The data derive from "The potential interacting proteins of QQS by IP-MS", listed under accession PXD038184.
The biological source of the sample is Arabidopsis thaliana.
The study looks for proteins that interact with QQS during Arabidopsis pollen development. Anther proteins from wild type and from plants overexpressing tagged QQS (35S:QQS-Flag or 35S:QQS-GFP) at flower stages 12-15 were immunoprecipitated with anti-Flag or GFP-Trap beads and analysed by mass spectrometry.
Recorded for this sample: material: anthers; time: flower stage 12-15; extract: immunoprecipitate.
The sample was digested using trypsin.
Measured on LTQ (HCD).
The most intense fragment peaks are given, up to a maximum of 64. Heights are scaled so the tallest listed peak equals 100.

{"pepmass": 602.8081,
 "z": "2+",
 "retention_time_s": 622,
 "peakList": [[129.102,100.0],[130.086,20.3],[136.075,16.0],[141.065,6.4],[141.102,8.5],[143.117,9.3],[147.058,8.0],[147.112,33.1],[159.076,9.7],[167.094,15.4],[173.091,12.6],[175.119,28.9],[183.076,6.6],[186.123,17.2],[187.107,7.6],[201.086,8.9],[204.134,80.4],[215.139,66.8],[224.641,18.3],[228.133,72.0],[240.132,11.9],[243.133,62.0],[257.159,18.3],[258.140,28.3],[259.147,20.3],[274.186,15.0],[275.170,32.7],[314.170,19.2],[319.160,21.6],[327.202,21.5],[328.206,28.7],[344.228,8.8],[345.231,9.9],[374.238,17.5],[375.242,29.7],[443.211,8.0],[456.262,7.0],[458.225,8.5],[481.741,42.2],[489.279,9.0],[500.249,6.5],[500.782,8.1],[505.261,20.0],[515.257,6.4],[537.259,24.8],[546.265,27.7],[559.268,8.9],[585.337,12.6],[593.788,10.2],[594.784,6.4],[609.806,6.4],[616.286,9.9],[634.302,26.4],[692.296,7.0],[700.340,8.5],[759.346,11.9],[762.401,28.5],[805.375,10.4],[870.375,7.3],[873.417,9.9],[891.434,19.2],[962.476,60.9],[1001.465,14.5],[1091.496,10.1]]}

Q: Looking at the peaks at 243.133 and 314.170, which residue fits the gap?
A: Between the peaks lies a gap of 71.037, matching alanine (A), for which the residue mass is 71.037.

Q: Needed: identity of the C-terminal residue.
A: It is lysine (K).

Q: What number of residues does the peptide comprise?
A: 11 residues long.

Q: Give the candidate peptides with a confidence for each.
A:
#1 LEAEKESVDGK - 99%

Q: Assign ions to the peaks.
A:
y1-H2O: 129.102
y1-NH3: 130.086
y1: 147.112
int(EA-CO): 173.091
int(EA-H2O): 183.076
y2-H2O: 186.123
y2-NH3: 187.107
int(EA): 201.086
y2: 204.134
a2: 215.139
b2: 243.133
b3: 314.170
y3: 319.160
b4: 443.211
int(EAEK): 458.225
y9^2: 481.741
y5: 505.261
y10-H2O^2: 537.259
y10^2: 546.265
y6-H2O: 616.286
y6: 634.302
b6: 700.340
y7: 762.401
y8-H2O: 873.417
y8: 891.434
y9: 962.476
b9: 1001.465

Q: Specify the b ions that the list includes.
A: b2, b3, b4, b6 and b9.

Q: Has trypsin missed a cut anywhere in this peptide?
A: It contains 1, located after K5.

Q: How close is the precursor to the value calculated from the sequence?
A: The expected m/z is 602.8064, making the error +2.8 ppm.

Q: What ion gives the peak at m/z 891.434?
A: That's y8 at m/z 891.434, in other words the last 8 residues (EKESVDGK), charge 1+.